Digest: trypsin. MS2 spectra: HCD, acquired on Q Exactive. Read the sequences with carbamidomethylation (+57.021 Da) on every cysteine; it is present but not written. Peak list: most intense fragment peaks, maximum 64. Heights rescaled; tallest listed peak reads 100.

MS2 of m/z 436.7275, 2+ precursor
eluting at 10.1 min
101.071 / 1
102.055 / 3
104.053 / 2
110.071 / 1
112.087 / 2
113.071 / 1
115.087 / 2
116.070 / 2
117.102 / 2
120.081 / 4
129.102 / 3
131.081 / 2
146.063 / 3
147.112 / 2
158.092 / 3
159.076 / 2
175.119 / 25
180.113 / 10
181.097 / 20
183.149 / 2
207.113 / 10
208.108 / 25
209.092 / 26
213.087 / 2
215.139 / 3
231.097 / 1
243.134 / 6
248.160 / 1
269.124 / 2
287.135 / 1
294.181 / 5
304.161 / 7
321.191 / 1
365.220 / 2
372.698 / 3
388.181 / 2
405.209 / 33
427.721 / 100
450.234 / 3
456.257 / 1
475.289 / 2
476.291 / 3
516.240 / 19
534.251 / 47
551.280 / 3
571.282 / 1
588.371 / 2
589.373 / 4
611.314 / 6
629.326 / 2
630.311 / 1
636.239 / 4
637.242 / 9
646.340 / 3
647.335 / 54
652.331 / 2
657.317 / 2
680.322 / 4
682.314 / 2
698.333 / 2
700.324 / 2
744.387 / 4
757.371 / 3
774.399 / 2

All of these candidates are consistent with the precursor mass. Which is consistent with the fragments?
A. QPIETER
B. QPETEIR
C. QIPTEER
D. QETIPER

Final answer: A, QPIETER. b and y ions that find a matching peak: 8 for A, 5 for B, 6 for C and 5 for D.

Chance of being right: 99%
Marked peaks: {"427.721": "precursor-H2O²⁺", "647.335": "y5", "534.251": "y4", "405.209": "y3", "209.092": "b2-NH3", "208.108": "b2-H2O", "175.119": "y1", "516.240": "y4-H2O", "304.161": "y2", "243.134": "internal IE", "744.387": "y6", "680.322": "b6-H2O", "372.698": "y6²⁺", "102.055": "imm(E)", "215.139": "internal IE-CO", "158.092": "y1-NH3", "450.234": "b4-H2O", "551.280": "b5-H2O", "629.326": "y5-H2O", "388.181": "y3-NH3", "112.087": "imm(R-NH3)", "698.333": "b6", "213.087": "internal ET-H2O", "287.135": "y2-NH3", "321.191": "b3-H2O", "231.097": "internal ET", "630.311": "y5-NH3", "101.071": "a1"}